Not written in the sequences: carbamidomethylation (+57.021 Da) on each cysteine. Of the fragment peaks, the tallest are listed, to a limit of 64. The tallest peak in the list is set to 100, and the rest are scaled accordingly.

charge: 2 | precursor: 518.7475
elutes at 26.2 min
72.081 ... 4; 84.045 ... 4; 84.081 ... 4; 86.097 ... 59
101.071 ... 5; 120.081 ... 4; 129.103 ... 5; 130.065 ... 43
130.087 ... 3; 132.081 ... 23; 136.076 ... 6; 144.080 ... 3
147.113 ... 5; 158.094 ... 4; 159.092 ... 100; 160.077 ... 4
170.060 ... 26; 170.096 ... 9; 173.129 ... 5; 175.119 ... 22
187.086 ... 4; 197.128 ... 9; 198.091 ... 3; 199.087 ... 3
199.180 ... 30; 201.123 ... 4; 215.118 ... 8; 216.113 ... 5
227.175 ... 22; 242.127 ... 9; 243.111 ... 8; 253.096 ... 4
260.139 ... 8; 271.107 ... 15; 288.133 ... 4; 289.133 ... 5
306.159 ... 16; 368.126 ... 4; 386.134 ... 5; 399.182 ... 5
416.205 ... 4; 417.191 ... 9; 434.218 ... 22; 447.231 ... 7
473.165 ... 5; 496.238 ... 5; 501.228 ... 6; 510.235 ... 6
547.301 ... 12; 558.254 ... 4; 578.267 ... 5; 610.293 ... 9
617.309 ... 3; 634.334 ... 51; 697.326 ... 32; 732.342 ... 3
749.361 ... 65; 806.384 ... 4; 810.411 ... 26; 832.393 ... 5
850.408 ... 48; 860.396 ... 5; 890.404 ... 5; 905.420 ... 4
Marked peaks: Imm-W (159.092), y6 (749.361), Imm-L/I (86.097), y5 (634.334), y7 (850.408), y1 (175.119), y3 (434.218), y2 (306.159), y4 (547.301), y3-NH3 (417.191), a2 (260.139), parent-NH3 2+ (510.235), y2-NH3 (289.133), Imm-Q (101.071), y7-H2O (832.393), SL-CO internal (173.129), b2 (288.133), y1-NH3 (158.094), y3-H2O (416.205), SL internal (201.123), Imm-Q-NH3 (84.045), y5-NH3 (617.309)
First choice: WTDSLQMR (near certain)
Modifications: none
Theoretical neutral mass: 1035.4808 Da
Intensity explained: 54%
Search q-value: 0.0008
Precursor neutral mass: 1035.480 Da

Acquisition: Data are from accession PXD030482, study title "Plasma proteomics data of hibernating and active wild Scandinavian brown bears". The biological source of the sample is Ursus arctos arctos. Sample conditions: material: blood plasma (EDTA); extract: 50K MWCO filter permeate. Digestion enzyme: trypsin. Fragment spectra were generated by HCD and measured on Q Exactive HF.